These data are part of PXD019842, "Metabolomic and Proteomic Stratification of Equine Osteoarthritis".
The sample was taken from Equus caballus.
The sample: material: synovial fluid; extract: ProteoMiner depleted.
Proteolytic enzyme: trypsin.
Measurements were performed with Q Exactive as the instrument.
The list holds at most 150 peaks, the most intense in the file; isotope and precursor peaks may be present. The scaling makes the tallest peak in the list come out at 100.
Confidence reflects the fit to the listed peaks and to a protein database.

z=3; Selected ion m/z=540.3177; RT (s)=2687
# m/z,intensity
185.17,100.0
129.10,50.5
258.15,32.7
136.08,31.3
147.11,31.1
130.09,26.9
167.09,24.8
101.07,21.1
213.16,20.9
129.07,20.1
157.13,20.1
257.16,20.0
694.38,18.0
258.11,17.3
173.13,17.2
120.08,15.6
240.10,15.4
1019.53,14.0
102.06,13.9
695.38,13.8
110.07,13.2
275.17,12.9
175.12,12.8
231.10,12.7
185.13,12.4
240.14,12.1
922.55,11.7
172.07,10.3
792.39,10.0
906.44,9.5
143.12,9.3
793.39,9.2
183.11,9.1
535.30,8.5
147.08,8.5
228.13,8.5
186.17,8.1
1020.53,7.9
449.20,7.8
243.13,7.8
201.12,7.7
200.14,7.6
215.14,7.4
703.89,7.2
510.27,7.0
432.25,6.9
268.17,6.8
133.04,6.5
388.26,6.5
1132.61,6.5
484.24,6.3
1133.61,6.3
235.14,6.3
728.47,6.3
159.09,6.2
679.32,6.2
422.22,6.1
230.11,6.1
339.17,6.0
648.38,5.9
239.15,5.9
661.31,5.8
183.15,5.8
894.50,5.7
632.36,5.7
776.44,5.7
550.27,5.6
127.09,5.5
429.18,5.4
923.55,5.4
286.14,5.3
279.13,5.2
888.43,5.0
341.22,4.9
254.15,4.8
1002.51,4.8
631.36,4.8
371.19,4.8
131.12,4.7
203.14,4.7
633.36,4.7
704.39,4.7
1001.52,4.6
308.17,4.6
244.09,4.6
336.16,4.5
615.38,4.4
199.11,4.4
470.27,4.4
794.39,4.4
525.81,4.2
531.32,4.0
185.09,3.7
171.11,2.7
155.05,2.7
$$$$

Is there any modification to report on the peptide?
Yes, this peptide has carbamidomethylation on H7.

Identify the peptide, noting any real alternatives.
VIEQVQH[+57.0215]INLLQK (prob. 90%)

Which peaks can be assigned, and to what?
imm. Q = 101.07, imm. E = 102.06, imm. H = 110.07, y1-H2O+ = 129.10, y1-NH3+ = 130.09, y1+ = 147.11, a2+ = 185.17, a2+ M+1 = 186.17, b2+ = 213.16, y2-H2O+ = 257.16, y2-NH3+ = 258.15, y2+ = 275.17, int(INL) = 341.22, int(IEQ) = 371.19, y3+ = 388.26, int(VQH[+57.0215]) = 422.22, b4+ = 470.27, y8++ = 525.81, int(VQH[+57.0215]I) = 535.30, int(QVQH[+57.0215]) = 550.27, y5+ = 615.38, y11++ = 703.89, y11++ M+1 = 704.39, y6+ = 728.47, y7+ = 922.55, y7+ M+1 = 923.55

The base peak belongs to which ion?
m/z: 185.17 | Ion: a2+ | Description: the first 2 residues (VI), charge 1+, minus CO

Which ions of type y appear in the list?
y1, y2, y3, y5, y6, y7, y8 and y11.

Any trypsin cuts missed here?
Zero.